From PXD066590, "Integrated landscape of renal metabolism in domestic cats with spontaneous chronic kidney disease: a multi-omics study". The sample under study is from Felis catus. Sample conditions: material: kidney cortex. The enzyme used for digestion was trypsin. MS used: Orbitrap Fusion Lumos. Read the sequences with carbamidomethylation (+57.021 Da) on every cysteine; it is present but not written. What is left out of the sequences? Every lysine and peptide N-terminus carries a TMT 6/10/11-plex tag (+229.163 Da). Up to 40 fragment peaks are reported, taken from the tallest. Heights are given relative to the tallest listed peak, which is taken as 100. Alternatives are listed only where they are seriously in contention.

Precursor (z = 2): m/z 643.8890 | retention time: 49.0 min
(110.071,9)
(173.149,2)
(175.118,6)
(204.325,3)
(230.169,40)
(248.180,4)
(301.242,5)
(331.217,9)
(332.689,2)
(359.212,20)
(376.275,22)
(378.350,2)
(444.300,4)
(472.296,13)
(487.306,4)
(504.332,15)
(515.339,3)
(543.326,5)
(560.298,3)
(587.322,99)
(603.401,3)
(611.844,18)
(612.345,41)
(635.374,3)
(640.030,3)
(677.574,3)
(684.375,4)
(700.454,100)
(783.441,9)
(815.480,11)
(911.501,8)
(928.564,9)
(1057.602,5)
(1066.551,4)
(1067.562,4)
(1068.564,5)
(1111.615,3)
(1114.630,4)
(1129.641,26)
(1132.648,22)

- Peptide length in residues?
  Residue count: 7.

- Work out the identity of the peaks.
  y1 +K 376.275, y2 +Q 504.332, y3 +V 603.401, y4 +P 700.454, y5 +D 815.480, y6 +L 928.564, b1 +E 359.212, b2 +L 472.296, b3 +D 587.322, b4 +P 684.375, b5 +V 783.441, b6 +Q 911.501, y2-NH3 487.306, a1 331.217, a2 444.300, prec-NH3(2+) 635.374, intact tag 230.169

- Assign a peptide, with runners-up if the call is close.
  1. ELDPVQK, probability 0.99

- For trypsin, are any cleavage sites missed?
  No site was missed.

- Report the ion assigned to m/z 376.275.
  m/z 376.275: y1, the last residue (K), charge 1+.

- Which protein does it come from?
  ATP synthase peripheral stalk subunit F6, mitochondrial (ATP5PF, A0ABI7YEX0), residues 48 to 54.

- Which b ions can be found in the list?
  b1, b2, b3, b4, b5 and b6.